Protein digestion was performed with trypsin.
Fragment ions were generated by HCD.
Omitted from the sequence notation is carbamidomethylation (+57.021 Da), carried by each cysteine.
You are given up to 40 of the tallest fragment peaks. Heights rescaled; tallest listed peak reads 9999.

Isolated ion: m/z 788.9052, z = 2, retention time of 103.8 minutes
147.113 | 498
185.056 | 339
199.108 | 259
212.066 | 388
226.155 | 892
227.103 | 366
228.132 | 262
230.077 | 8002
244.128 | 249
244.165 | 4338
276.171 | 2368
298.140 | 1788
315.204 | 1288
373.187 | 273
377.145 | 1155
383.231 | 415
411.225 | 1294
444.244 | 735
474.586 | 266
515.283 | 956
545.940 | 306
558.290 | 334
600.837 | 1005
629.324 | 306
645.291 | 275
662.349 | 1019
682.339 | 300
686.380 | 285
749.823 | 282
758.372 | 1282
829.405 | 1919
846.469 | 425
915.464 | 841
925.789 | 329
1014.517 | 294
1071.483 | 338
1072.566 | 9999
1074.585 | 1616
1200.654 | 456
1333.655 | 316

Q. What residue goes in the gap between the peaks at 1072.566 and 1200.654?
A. The gap amounts to 128.088; the matching residue is lysine (K) at residue mass 128.095.

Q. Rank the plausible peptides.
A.
* DNFKPEAIFAEAPK: near certain

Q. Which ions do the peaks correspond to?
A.
- 147.113: y1+
- 244.165: y2+
- 315.204: y3+
- 444.244: y4+
- 515.283: y5+
- 662.349: y6+
- 846.469: y8+
- 1072.566: y10+
- 1200.654: y11+
- 600.837: y11++
- 230.077: b2+
- 377.145: b3+
- 915.464: b8+
- 1333.655: b12+
- 226.155: y2-H2O+
- 212.066: b2-H2O+
- 199.108: internal PE-CO
- 227.103: internal PE
- 276.171: internal FK
- 298.140: internal PEA
- 411.225: internal PEAI
- 558.290: internal PEAIF

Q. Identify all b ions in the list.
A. b2, b3, b8 and b12.

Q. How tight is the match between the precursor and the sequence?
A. That is an error of +1.6 ppm, since the calculated m/z is 788.9039.